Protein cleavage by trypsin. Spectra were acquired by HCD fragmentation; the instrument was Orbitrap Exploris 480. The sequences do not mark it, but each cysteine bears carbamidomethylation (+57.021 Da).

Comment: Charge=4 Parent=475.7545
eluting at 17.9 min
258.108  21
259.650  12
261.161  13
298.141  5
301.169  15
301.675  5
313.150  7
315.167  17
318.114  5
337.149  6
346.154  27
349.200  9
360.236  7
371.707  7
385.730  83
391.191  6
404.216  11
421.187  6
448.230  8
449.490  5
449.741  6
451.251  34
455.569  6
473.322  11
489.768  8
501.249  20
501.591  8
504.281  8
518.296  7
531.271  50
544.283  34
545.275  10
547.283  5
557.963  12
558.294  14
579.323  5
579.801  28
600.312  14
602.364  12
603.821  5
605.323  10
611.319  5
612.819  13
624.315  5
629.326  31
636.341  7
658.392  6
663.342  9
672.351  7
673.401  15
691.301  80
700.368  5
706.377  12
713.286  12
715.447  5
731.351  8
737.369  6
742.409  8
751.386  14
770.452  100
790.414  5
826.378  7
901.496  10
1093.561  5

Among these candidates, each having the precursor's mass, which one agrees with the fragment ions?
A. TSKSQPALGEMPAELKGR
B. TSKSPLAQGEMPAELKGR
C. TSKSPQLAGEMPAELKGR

Answer: C, TSKSPQLAGEMPAELKGR. The matched b and y ions number 16 for A, 13 for B and 18 for C.

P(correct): 99%
What each peak is: 360.236 -> y3, 473.322 -> y4, 602.364 -> y5, 673.401 -> y6, 770.452 -> y7, 385.730 -> y7 2+, 901.496 -> y8, 451.251 -> y8 2+, 301.169 -> y8 3+, 544.283 -> y10 2+, 579.801 -> y11 2+, 636.341 -> y12 2+, 700.368 -> y13 2+, 404.216 -> b4, 629.326 -> b6, 315.167 -> b6 2+, 742.409 -> b7, 371.707 -> b7 2+, 611.319 -> b6-H2O, 258.108 -> AGE internal, 298.141 -> PAE internal, 313.150 -> SPQ internal, 318.114 -> GEM internal